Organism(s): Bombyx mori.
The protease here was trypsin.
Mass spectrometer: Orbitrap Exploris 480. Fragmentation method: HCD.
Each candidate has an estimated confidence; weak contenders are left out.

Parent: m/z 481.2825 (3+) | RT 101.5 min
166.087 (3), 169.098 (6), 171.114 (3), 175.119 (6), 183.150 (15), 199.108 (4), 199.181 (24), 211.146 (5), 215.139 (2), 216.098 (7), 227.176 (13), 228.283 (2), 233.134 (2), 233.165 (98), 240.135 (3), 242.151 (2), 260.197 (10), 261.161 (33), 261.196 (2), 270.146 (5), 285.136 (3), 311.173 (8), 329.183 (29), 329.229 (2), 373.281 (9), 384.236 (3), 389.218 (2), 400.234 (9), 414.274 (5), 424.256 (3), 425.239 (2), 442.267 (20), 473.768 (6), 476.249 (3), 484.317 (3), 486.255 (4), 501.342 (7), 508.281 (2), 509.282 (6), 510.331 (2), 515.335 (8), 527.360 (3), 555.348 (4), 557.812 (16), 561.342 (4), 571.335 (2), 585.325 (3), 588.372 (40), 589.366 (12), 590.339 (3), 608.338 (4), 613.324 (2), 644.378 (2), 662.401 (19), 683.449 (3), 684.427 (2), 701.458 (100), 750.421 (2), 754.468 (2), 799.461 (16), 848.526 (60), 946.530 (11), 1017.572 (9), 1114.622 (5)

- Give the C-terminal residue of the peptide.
  Residue: arginine (R).

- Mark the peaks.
  * 175.119 = y(1)
* 515.335 = y(4)
* 662.401 = y(5)
* 799.461 = y(6)
* 400.234 = y(6)^2
* 946.530 = y(7)
* 473.768 = y(7)^2
* 1017.572 = y(8)
* 509.282 = y(8)^2
* 1114.622 = y(9)
* 557.812 = y(9)^2
* 608.338 = y(10)^2
* 227.176 = b(2)
* 199.181 = a(2)
* 270.146 = internal TPA

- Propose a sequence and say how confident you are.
  ILTPAFHFNILR [0.99]

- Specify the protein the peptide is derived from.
  Cytochrome P450 (CYP4M5, L0N5E9), residues 128 to 139 (not unique: other genes encoding it, 1).

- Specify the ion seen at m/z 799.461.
  m/z 799.461 represents y(6), namely the last 6 residues (HFNILR), charge 1+.

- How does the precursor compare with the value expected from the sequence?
  The theoretical value, m/z 481.2820, yields a relative error of +1.0 ppm.